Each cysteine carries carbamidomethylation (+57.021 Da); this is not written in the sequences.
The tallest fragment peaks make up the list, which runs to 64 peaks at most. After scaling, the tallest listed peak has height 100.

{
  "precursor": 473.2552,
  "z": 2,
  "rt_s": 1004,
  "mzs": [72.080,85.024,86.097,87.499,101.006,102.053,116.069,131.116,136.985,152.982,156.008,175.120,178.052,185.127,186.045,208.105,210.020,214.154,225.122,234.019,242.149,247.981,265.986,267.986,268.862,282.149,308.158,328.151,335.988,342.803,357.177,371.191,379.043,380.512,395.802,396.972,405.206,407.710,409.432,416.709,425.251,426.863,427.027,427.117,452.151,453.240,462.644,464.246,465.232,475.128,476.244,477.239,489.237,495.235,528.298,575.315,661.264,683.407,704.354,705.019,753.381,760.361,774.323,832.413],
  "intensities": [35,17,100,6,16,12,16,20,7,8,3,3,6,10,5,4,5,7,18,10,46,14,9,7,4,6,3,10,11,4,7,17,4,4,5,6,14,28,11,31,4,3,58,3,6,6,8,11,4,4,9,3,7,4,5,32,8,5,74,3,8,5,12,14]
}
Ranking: {"IQEVATER": 0.99}
Mass error: +3.3 ppm
Intensity explained: 54%
Backbone bonds with an ion: 6 of 7
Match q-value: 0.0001
From protein: Respiratory nitrate reductase subunit alpha (narG, I3R9M9)
Protein positions: 693-700
Protein's organism: Haloferax mediterranei
Order taken from the database: T6-E7
Matched peaks: immonium V = 72.080, immonium L/I = 86.097, y1 = 175.120, a2 = 214.154, b2-17 = 225.122, b2 = 242.149, internal-QEV = 357.177, b3 = 371.191, y3 = 405.206, y7-18^2+ = 407.710, y7^2+ = 416.709, b4-17 = 453.240, p-18^2+ = 464.246, y4 = 476.244, y5 = 575.315, y6 = 704.354, b7-18 = 753.381, y7 = 832.413

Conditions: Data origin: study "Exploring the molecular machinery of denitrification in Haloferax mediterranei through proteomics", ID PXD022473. Sample origin: Haloferax mediterranei ATCC 33500. Recorded for this sample: strain: R-4 (ATCC 33500); material: membrane fraction (detergent micelles); genotype: wild type; treatment: anaerobic with 50 mM nitrate (denitrifying); time: 6 days anaerobic incubation; medium: 20% salt water with 0.5% yeast extract; extract: Triton X-100 solubilised membrane proteins; method: reversed-phase peptide LC, positive ESI QTOF, Auto MS/MS. The proteins had been digested by trypsin. The spectra were recorded with CID fragmentation.